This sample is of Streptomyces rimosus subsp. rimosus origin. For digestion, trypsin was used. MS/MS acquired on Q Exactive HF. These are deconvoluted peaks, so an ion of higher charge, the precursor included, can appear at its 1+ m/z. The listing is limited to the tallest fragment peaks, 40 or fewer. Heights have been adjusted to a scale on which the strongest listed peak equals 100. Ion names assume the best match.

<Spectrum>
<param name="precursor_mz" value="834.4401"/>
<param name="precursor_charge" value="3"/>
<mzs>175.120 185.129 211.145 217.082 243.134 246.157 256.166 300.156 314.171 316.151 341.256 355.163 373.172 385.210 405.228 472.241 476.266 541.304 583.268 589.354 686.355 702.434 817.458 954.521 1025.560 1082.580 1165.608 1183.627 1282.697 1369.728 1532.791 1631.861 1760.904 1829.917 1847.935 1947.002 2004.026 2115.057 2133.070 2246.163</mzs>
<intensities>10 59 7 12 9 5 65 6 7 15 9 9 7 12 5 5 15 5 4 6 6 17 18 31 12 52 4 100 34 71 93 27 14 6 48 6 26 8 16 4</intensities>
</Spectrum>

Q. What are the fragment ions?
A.
- 175.120: y1
- 405.228: y3
- 476.266: y4
- 589.354: y5
- 702.434: y6
- 817.458: y7
- 954.521: y8
- 1025.560: y9
- 1082.580: y10
- 1183.627: y11
- 1282.697: y12
- 1369.728: y13
- 1532.791: y14
- 1631.861: y15
- 1760.904: y16
- 1847.935: y17
- 1947.002: y18
- 2004.026: y19
- 2133.070: y20
- 2246.163: y21
- 185.129: b2
- 256.166: b3
- 1165.608: y11-H2O
- 1829.917: y17-H2O
- 2115.057: y20-H2O
- 217.082: int SE
- 243.134: int LE
- 300.156: int LEG
- 314.171: int ALE
- 316.151: int VSE
- 373.172: int EGVS
- 385.210: int AALE

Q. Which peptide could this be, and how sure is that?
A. {"IAALEGVSEVYSVTGAHDLIAMVR": "99%"}

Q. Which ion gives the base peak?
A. You are looking at y11 at m/z 1183.627, which corresponds to the last 11 residues (TGAHDLIAMVR), charge 1+.

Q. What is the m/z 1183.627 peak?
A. Ion: y11. m/z: 1183.627. Corresponds to the last 11 residues (TGAHDLIAMVR), charge 1+.

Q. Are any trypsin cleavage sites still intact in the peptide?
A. There are none.

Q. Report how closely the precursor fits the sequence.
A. Theoretical m/z 834.4405; mass error -0.4 ppm.